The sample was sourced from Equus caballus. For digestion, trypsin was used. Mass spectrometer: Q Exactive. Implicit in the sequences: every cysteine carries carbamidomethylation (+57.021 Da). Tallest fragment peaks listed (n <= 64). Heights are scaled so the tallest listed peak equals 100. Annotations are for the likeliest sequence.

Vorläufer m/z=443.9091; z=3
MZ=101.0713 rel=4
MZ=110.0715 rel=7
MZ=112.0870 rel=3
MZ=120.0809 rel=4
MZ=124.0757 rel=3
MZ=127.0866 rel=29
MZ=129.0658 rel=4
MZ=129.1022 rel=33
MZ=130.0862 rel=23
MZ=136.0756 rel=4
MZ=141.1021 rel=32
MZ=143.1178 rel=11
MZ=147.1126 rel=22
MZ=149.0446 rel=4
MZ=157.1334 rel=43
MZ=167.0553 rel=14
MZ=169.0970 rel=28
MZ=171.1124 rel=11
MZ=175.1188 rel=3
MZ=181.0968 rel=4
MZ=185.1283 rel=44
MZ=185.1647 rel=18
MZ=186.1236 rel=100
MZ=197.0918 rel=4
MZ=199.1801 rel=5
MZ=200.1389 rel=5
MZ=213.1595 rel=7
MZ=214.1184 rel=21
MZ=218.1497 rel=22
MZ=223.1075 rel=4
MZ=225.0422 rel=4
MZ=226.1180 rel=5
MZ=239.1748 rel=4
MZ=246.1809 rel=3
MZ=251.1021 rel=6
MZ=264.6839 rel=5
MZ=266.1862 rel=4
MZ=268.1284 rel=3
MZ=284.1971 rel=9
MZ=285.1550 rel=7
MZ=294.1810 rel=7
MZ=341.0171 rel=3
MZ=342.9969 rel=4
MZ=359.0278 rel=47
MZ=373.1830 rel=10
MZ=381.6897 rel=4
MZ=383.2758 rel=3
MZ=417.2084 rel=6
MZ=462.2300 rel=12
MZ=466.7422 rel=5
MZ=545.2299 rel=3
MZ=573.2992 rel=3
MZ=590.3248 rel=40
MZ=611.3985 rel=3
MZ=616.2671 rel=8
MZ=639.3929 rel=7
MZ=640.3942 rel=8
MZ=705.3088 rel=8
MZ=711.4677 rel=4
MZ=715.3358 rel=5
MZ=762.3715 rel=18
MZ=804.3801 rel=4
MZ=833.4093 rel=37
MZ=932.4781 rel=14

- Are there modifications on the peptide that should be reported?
  No modification to report.

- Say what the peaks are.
  147.1126 -> y_1 +K, 218.1497 -> y_2 +A, 590.3248 -> y_5 +TRD, 762.3715 -> y_7 +GD, 381.6897 -> y_7(2+), 833.4093 -> y_8 +A, 417.2084 -> y_8(2+), 932.4781 -> y_9 +V, 466.7422 -> y_9(2+), 214.1184 -> b_2 +NV, 285.1550 -> b_3 +A, 129.1022 -> y_1-18, 130.0862 -> y_1-17, 200.1389 -> y_2-18, 573.2992 -> y_5-17, 197.0918 -> b_2-17, 268.1284 -> b_3-17, 186.1236 -> a_2, 101.0713 -> int(AG-28), 129.0658 -> int(AG), 143.1178 -> int(VA-28), 157.1334 -> int(AL-28), 171.1124 -> int(VA), 185.1283 -> int(AL), 185.1647 -> int(LV-28), 213.1595 -> int(LV), 284.1971 -> int(VAL), 373.1830 -> int(DTR), 112.0870 -> Imm-R-17

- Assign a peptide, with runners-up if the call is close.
  NVALVAGDTRDAK (confident, 99%)

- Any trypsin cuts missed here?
  Yes, 1: after R10.

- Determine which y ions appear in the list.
  y1, y2, y5, y7, y8 and y9.

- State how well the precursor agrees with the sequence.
  Calc. m/z 443.9089, error +0.5 ppm.